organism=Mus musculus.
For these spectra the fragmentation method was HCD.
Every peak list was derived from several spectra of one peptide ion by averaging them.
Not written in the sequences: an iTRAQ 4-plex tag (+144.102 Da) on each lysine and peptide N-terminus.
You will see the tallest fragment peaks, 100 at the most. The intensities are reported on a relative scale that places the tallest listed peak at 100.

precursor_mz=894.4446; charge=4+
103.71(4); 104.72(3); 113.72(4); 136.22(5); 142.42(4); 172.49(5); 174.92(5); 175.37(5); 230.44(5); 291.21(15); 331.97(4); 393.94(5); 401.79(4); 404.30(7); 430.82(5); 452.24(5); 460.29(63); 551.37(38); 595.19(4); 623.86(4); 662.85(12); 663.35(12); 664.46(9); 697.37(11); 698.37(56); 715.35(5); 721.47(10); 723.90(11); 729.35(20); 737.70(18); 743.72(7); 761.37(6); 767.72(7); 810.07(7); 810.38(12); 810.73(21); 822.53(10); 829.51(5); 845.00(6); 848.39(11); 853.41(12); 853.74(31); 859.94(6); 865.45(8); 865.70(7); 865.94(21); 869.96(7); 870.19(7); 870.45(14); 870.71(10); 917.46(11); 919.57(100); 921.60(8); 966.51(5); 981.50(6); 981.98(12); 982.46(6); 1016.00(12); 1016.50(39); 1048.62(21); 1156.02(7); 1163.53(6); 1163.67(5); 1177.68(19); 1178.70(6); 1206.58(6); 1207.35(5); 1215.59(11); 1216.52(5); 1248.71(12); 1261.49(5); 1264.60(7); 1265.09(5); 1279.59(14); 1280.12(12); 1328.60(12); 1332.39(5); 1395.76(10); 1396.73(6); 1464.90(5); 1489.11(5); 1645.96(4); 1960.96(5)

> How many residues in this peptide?
Length: 28 residues.

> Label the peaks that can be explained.
919.57	y(7)
460.29	y(7)²⁺
698.37	b(10)²⁺
551.37	y(3)
1048.62	y(8)
729.35	b(5)
1177.68	y(9)
291.21	y(1)
870.45	prec-H3PO4⁴⁺ M+2
1279.59	b(21)-H3PO4²⁺
1328.60	b(21)²⁺
663.35	b(9)²⁺ M+1
1016.00	b(16)-H3PO4²⁺
662.85	b(9)²⁺
1248.71	y(10)
917.46	b(14)²⁺
723.90	y(12)²⁺
1395.76	b(10)
870.71	prec-H3PO4⁴⁺ M+3
721.47	y(5)
822.53	y(6)
664.46	y(4)
870.19	prec-H3PO4⁴⁺ M+1
404.30	y(2)
869.96	prec-H3PO4⁴⁺
981.50	b(15)²⁺
1178.70	y(9) M+1
859.94	b(13)²⁺

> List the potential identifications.
1. QTPEEPPKEAPPEDQS(ph)PTAEEPTGIFLK [0.98]

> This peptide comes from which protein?
Myosin-binding protein C, fast-type (Mybpc2, Q5XKE0), residues 25 to 52.